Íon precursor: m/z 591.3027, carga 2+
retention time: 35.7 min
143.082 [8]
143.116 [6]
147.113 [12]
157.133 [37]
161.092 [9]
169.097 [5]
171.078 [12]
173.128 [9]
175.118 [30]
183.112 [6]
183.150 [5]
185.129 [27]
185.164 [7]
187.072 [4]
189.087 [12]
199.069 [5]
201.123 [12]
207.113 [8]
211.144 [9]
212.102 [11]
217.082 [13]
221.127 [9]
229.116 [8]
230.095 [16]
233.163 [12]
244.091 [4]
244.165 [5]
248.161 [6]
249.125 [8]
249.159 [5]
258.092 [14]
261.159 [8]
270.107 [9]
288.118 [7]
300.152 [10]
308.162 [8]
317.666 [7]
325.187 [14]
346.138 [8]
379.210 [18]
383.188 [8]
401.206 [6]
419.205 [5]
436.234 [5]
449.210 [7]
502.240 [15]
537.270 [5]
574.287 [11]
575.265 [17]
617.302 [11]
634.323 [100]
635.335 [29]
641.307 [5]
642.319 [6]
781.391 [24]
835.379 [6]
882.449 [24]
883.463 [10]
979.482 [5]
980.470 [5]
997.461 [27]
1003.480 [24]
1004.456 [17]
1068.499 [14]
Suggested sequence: LADTFPTNFR - almost certain, 99%
Elemental formula: C54H80N14O16 | Calculated mass: 1180.5877 Da | Error: +2.7 ppm | Matched intensity: 44% | Taxon: Homo sapiens
Ion assignments: y1+ 175.118, y3+ 436.234, y4+ 537.270, y5+ 634.323, y5++ 317.666, y6+ 781.391, y7+ 882.449, y8+ 997.461, y9+ 1068.499, b2+ 185.129, b3+ 300.152, b4+ 401.206, y3-NH3+ 419.205, y5-NH3+ 617.302, b4-H2O+ 383.188, a2+ 157.133, internal-ADT-H2O 270.107, internal-ADT 288.118

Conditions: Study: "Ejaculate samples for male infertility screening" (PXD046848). The biological material was derived from Homo sapiens. The sample: material: whole ejaculate; clinical group: healthy normozoospermic fertile. Digested with trypsin. Instrument | Q Exactive HF.